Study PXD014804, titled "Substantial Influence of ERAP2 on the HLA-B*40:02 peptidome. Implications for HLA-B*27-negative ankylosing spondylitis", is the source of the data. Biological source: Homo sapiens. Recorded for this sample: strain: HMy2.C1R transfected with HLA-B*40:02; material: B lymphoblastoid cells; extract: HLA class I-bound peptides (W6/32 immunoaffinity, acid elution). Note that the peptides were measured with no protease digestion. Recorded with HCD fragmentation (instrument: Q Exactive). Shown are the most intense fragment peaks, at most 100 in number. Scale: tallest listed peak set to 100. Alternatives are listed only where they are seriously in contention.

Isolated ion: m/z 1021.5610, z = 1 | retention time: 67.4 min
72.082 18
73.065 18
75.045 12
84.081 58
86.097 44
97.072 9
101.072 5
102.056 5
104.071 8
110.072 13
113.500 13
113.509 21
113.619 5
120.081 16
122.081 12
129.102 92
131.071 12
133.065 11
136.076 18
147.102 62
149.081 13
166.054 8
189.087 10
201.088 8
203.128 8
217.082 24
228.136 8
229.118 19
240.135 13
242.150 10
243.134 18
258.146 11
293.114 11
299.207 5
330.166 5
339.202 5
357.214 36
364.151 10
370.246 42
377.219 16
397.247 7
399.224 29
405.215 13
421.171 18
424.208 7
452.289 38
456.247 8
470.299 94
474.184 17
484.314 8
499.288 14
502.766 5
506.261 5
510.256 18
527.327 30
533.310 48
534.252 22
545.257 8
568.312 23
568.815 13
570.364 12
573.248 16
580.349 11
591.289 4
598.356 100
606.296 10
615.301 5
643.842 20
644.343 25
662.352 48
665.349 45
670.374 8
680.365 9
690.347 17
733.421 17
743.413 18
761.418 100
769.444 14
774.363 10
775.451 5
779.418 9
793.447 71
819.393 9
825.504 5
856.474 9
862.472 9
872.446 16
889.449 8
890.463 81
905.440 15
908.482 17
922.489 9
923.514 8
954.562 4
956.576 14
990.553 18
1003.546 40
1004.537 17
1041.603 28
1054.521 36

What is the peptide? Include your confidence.
VEKLGAYEL
Assignment confidence: 99%

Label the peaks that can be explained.
72.082 Imm-V, 84.081 Imm-K-NH3, 86.097 Imm-L/I, 102.056 Imm-E, 136.076 Imm-Y, 229.118 b2, 240.135 internal EK-H2O, 242.150 internal LGA, 243.134 y2-H2O, 258.146 internal EK, 293.114 internal YE, 299.207 internal KLG, 357.214 b3, 364.151 internal AYE, 370.246 internal KLGA, 405.215 internal LGAY, 421.171 internal GAYE, 424.208 y3, 452.289 b4-H2O, 470.299 b4, 534.252 y5-H2O, 570.364 a6, 580.349 b6-H2O, 598.356 b6, 665.349 y6, 733.421 a7, 743.413 b7-H2O, 761.418 b7, 793.447 y7, 862.472 a8, 872.446 b8-H2O, 890.463 b8, 922.489 y8, 1003.546 parent-H2O, 1004.537 parent-NH3